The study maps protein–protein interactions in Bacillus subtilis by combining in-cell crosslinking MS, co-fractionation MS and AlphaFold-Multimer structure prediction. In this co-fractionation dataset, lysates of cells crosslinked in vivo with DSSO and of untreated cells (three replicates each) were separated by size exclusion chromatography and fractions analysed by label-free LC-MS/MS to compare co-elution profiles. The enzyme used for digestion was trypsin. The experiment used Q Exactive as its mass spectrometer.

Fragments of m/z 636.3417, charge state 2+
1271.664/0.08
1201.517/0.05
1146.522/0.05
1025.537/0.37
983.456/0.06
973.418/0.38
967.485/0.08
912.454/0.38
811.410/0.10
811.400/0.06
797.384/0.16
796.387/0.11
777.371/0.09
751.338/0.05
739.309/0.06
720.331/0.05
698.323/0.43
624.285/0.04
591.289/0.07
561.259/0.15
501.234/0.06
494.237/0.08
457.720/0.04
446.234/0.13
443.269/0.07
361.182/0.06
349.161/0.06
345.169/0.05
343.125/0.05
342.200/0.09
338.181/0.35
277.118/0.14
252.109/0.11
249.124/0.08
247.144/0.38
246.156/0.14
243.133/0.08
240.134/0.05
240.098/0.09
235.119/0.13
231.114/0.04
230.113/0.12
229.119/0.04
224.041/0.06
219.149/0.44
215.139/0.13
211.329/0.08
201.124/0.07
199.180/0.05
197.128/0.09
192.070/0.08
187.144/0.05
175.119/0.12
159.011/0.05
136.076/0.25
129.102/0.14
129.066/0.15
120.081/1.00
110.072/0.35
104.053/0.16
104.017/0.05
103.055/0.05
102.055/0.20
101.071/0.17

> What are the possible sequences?
FVITIHDAEAR [firm, 99%]

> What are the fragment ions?
E immonium (102.055); H immonium (110.072); F immonium (120.081); y1 (175.119); int. IT-CO (187.144); int. IT-H2O (197.128); int. IT (215.139); a2 (219.149); y2 (246.156); b2 (247.144); b4-H2O (443.269); y4 (446.234); y5 (561.259); y6 (698.323); y7 (811.410); y8 (912.454); y9 (1025.537)

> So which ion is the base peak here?
For m/z 120.081, the assignment is F immonium: the immonium ion of phenylalanine.